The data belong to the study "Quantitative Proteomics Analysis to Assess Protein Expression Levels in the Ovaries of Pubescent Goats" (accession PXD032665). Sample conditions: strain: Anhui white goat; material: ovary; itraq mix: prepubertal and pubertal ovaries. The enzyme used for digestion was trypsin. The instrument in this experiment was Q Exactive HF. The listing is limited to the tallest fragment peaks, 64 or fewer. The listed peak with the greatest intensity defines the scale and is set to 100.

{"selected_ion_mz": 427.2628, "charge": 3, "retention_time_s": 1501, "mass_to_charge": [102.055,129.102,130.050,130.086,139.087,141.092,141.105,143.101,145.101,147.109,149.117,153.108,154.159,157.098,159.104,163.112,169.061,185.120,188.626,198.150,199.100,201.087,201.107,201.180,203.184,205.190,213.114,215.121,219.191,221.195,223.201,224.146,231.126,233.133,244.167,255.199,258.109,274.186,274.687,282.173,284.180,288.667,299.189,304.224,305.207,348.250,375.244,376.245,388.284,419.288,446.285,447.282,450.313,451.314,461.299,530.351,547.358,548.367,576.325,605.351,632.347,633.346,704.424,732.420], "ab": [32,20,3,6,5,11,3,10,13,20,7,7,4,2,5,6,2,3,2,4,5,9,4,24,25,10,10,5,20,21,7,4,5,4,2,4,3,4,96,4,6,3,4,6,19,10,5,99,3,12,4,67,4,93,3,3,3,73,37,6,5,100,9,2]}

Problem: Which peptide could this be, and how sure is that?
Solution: [iTRAQ8plex]-AAEGVPK[iTRAQ8plex]
Estimated probability: 99%

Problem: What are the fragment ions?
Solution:
102.055: imm. E
129.102: int(GV-CO)
157.098: int(GV)
201.087: int(AE)
258.109: int(AEG)
274.687: y2++
348.250: a1+
376.245: b1+
419.288: a2+
447.282: b2+
451.314: y1+
548.367: y2+
576.325: b3+
605.351: a4+
633.346: b4+
704.424: a5+
732.420: b5+

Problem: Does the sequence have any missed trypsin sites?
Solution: None were missed.

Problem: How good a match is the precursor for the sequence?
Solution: The theoretical m/z is 427.2658, which gives an error of -7.1 ppm.

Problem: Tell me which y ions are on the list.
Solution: y1 and y2.